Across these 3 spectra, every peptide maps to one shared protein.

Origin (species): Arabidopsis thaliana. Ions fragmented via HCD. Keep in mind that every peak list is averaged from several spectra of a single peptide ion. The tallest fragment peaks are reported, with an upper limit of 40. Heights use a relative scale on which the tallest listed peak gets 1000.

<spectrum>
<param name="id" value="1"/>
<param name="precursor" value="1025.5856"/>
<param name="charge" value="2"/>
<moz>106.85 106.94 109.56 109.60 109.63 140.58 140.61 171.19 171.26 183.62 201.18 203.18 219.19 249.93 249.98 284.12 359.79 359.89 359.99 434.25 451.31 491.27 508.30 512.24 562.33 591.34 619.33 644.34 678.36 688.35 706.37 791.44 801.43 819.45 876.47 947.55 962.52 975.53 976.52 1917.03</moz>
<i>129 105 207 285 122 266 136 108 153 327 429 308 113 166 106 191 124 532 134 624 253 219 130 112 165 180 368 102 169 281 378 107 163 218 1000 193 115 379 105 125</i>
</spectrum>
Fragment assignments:
int. PEG 284.12
b1 434.25
y1 451.31
b2 491.27
int. PEGID 512.24
a3 591.34
b3 619.33
b4-H2O 688.35
b4 706.37
b5-H2O 801.43
b5 819.45
b6 876.47
a7 947.55
b7 975.53
First choice: [+304.2054]-EGQSIGVIPEGIDK[+304.2054] (near certain)

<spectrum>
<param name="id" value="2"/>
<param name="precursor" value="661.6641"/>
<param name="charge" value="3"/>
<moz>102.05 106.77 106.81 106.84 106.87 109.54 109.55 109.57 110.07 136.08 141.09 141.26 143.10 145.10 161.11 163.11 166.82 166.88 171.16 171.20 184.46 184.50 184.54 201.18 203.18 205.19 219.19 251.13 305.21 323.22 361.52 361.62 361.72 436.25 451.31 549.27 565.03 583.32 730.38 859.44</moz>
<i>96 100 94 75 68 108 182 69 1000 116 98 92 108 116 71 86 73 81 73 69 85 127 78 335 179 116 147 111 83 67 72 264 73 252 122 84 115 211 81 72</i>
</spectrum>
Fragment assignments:
imm(E) 102.05
imm(H) 110.07
imm(Y) 136.08
whole tag 305.21
b1 436.25
y1 451.31
b2 583.32
b3 730.38
b4 859.44
First choice: [+304.2054]-MFFEEHEDYK[+304.2054] (near certain)

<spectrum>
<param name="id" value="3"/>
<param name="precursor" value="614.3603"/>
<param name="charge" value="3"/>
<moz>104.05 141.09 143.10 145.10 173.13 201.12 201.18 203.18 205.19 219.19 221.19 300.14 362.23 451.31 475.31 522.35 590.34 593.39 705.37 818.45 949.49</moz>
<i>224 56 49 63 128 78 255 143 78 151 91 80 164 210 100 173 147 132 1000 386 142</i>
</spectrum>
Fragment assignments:
imm(M) 104.05
int. SL-CO 173.13
int. SL 201.12
b1 362.23
y1 451.31
b2 475.31
y2 522.35
b3 590.34
y3 593.39
b4 705.37
b5 818.45
b6 949.49
First choice: [+304.2054]-GIDDIMVSLAAK[+304.2054] (near certain)

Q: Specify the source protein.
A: Ferredoxin--NADP reductase, leaf isozyme 1, chloroplastic (LFNR1, Q9FKW6).

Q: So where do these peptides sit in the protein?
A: EGQSIGVIPEGIDK (118-131), MFFEEHEDYK (230-239), GIDDIMVSLAAK (326-337).

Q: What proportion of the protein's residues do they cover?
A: Residues covered: 36; residues in the protein: 360; coverage: 10%.